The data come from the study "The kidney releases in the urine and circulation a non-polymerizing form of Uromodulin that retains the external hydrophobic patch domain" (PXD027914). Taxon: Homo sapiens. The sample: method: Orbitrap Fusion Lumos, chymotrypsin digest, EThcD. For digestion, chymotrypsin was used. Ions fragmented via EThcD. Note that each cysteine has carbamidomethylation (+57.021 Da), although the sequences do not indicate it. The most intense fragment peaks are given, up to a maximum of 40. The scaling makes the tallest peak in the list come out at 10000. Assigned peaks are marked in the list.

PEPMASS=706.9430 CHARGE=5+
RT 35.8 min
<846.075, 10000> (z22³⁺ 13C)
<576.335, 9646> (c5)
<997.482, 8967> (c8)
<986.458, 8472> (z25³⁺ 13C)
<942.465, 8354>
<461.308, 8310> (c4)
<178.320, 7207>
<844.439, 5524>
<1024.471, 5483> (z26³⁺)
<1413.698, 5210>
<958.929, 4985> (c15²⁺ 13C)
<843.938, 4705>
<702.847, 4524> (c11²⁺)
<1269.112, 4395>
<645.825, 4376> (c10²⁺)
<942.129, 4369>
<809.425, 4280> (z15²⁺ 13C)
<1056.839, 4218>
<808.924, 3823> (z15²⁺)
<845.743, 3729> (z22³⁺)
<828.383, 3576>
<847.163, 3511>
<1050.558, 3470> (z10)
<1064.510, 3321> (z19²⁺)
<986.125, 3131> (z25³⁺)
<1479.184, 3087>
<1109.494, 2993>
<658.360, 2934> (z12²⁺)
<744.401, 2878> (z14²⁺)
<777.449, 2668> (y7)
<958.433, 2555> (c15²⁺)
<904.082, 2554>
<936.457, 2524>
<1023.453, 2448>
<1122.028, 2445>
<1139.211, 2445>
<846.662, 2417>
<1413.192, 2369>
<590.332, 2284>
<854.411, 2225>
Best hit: TLTKDEYERHNSYTCEATHKTSTSPIVKSF
Conf.: 90%
Modifications: only the fixed ones; Calculated monoisotopic mass: 3529.6784 Da; Mass error: +0.1 ppm; Intensity explained: 55%; Cleavages seen: 10 of 29; Stretches of unproven order: T1-K4, E6-E8, R9-H10, S12-C15, A17-T18, H19-K20, T21-T23, S24-F30